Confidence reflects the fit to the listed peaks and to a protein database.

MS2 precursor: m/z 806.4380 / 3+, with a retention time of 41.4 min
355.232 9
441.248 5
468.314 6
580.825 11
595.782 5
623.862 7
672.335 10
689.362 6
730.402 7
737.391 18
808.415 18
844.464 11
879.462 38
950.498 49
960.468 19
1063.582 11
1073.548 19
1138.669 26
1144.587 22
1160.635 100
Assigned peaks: y6 at 737.391, y7 at 808.415, y8 at 879.462, y9 at 950.498, y10 at 1063.582, y11 at 1160.635, y11^2 at 580.825, b4 at 355.232, b5 at 468.314
Call: LALGLAESVSQSTPIAAAANELYK
Probability correct: 0.90
Modified residues: none
Chemical formula: C107H177N27O36
Share of listed intensity explained: 66%
Bond coverage: 8 of 23
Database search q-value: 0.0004
Neutral mass: 2416.292 Da

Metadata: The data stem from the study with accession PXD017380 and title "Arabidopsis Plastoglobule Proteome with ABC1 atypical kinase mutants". In terms of species, the sample is from Arabidopsis thaliana. The sample: strain: Col-0; time: 2.5 weeks growth; medium: soil, 16 hour photoperiod. Protease for the digest: trypsin. What were the spectra measured on? Q Exactive.